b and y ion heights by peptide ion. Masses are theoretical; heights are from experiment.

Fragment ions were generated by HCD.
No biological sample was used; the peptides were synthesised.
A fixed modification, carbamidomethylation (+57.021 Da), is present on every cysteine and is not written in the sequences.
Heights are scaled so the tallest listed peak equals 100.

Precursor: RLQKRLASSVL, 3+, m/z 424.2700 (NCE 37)
[
132.102 Th, 100.0 y1
520.820 Th, 80.5 b9^2
477.304 Th, 18.3 b8^2
341.727 Th, 15.9 b5^2
433.788 Th, 12.2 b7^2
398.251 Th, 8.5 b3
570.354 Th, 8.5 b10^2
231.170 Th, 4.9 y2
526.346 Th, 4.9 b4
270.192 Th, 3.7 b2
953.600 Th, 3.7 b8
1040.632 Th, 2.4 b9
]

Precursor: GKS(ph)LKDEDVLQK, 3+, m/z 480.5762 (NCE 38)
[
186.124 Th, 100.0 b2
147.113 Th, 77.0 y1
388.255 Th, 65.0 y3
275.171 Th, 47.0 y2
846.420 Th, 37.0 y7
487.324 Th, 31.0 y4
602.351 Th, 28.0 y5
477.202 Th, 24.0 b8^2
731.393 Th, 15.0 y6
487.761 Th, 14.0 y8^2
953.398 Th, 13.0 b8
355.168 Th, 8.0 b6^2
1052.466 Th, 7.0 b9
526.737 Th, 5.0 b9^2
594.301 Th, 5.0 b5
974.515 Th, 5.0 y8
353.122 Th, 4.0 b3
244.166 Th, 3.0 y4^2
583.279 Th, 3.0 b10^2
709.328 Th, 3.0 b6
544.303 Th, 2.0 y9^2
466.206 Th, 1.0 b4
]

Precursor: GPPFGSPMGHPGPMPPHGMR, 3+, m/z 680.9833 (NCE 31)
[
1076.513 Th, 100.0 y10
943.934 Th, 76.0 y18^2
155.081 Th, 50.0 b2
538.760 Th, 36.0 y10^2
694.345 Th, 30.0 y6
749.847 Th, 20.0 y14^2
821.874 Th, 18.0 y16^2
895.408 Th, 16.0 y17^2
252.134 Th, 15.0 b3
979.460 Th, 14.0 y9
793.363 Th, 13.0 y15^2
922.439 Th, 13.0 y8
175.119 Th, 9.0 y1
347.676 Th, 6.0 y6^2
965.430 Th, 6.0 b10
363.181 Th, 5.0 y3
597.293 Th, 5.0 y5
1270.593 Th, 5.0 y12
399.203 Th, 4.0 b4
543.256 Th, 4.0 b6
635.800 Th, 4.0 y12^2
461.723 Th, 3.0 y8^2
674.302 Th, 3.0 b14^2
1213.572 Th, 3.0 y11
1498.686 Th, 3.0 y14
456.224 Th, 2.0 b5
483.219 Th, 2.0 b10^2
771.349 Th, 2.0 b8
]

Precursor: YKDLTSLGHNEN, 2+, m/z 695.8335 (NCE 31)
[
1099.501 Th, 100.0 y10
133.061 Th, 74.0 y1
871.390 Th, 71.0 y8
570.227 Th, 61.0 y5
292.166 Th, 56.0 b2
407.193 Th, 52.0 b3
770.343 Th, 47.0 y7
984.474 Th, 38.0 y9
629.807 Th, 36.0 b11^2
513.205 Th, 26.0 y4
520.277 Th, 25.0 b4
683.311 Th, 22.0 y6
565.285 Th, 19.0 b10^2
1015.521 Th, 19.0 b9
821.440 Th, 17.0 b7
614.302 Th, 16.0 y11^2
376.146 Th, 15.0 y3
]

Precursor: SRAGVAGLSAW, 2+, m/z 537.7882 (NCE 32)
[
205.097 Th, 100.0 y1
870.479 Th, 77.0 b10
799.442 Th, 45.0 b9
599.326 Th, 37.0 b7
712.410 Th, 37.0 b8
276.134 Th, 35.0 y2
542.305 Th, 19.0 b6
471.267 Th, 12.0 b5
400.225 Th, 8.0 b9^2
363.166 Th, 4.0 y3
244.140 Th, 3.0 b2
300.167 Th, 3.0 b7^2
356.709 Th, 3.0 b8^2
435.743 Th, 2.0 b10^2
315.178 Th, 1.0 b3
372.199 Th, 1.0 b4
]

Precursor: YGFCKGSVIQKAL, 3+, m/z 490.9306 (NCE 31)
[
654.361 Th, 100.0 y12^2
331.234 Th, 45.0 y3
459.293 Th, 37.0 y4
221.092 Th, 35.0 b2
625.850 Th, 35.0 y11^2
572.377 Th, 31.0 y5
552.316 Th, 24.0 y10^2
899.408 Th, 22.0 b8
800.340 Th, 18.0 b7
132.102 Th, 15.0 y1
203.139 Th, 13.0 y2
286.692 Th, 12.0 y5^2
815.499 Th, 12.0 y8
943.594 Th, 9.0 y9
400.673 Th, 7.0 b7^2
368.160 Th, 6.0 b3
472.300 Th, 6.0 y9^2
670.345 Th, 6.0 b12^2
671.445 Th, 4.0 y6
713.308 Th, 4.0 b6
758.477 Th, 4.0 y7
506.750 Th, 3.0 b9^2
528.191 Th, 3.0 b4
450.208 Th, 2.0 b8^2
1012.492 Th, 2.0 b9
1140.551 Th, 2.0 b10
]

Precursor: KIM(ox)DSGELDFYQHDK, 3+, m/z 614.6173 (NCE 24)
[
777.345 Th, 100.0 b7
419.198 Th, 75.0 y6^2
690.321 Th, 68.8 y5
952.416 Th, 62.5 y7
1005.456 Th, 56.2 b9
533.254 Th, 43.8 y8^2
837.389 Th, 43.8 y6
476.712 Th, 37.5 y7^2
857.375 Th, 37.5 y14^2
262.140 Th, 25.0 y2
527.257 Th, 25.0 y4
800.833 Th, 25.0 y13^2
399.199 Th, 18.8 y3
648.302 Th, 18.8 b6
848.370 Th, 18.8 b14^2
890.429 Th, 18.8 b8
147.113 Th, 12.5 y1
345.664 Th, 12.5 y5^2
503.232 Th, 12.5 b9^2
504.249 Th, 12.5 b4
669.802 Th, 12.5 y11^2
790.856 Th, 12.5 b13^2
1152.524 Th, 12.5 b10
389.176 Th, 6.2 b7^2
389.222 Th, 6.2 b3
727.315 Th, 6.2 y12^2
1065.500 Th, 6.2 y8
]

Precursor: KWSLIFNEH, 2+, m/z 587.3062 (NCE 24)
[
859.431 Th, 100.0 y7
1045.510 Th, 86.0 y8
156.077 Th, 71.0 y1
546.231 Th, 47.0 y4
1018.536 Th, 41.0 b8
659.315 Th, 30.0 y5
315.182 Th, 25.0 b2
628.382 Th, 23.0 b5
772.399 Th, 17.0 y6
399.162 Th, 16.0 y3
285.119 Th, 10.0 y2
402.214 Th, 9.0 b3
515.298 Th, 9.0 b4
775.450 Th, 9.0 b6
889.493 Th, 7.0 b7
523.259 Th, 6.0 y8^2
]

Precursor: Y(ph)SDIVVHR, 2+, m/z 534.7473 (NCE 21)
[
510.315 Th, 100.0 y4
411.246 Th, 82.0 y3
312.178 Th, 58.0 y2
331.069 Th, 45.0 b2
559.180 Th, 39.0 b4
658.248 Th, 35.0 b5
623.399 Th, 31.0 y5
446.096 Th, 29.0 b3
369.716 Th, 25.0 y6^2
738.426 Th, 24.0 y6
175.119 Th, 23.0 y1
413.233 Th, 23.0 y7^2
894.376 Th, 20.0 b7
757.317 Th, 17.0 b6
825.458 Th, 2.0 y7
]

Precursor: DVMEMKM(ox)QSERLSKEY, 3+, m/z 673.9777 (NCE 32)
[
182.081 Th, 100.0 y1
215.103 Th, 77.3 b2
903.415 Th, 45.5 y14^2
837.895 Th, 36.4 y13^2
773.374 Th, 34.1 y12^2
707.853 Th, 31.8 y11^2
855.405 Th, 22.7 b14^2
346.143 Th, 18.2 b3
475.186 Th, 15.9 b4
526.251 Th, 13.6 y4
643.806 Th, 13.6 y10^2
439.219 Th, 11.4 y3
1011.511 Th, 9.1 y8
919.926 Th, 6.8 b15^2
311.124 Th, 4.5 y2
]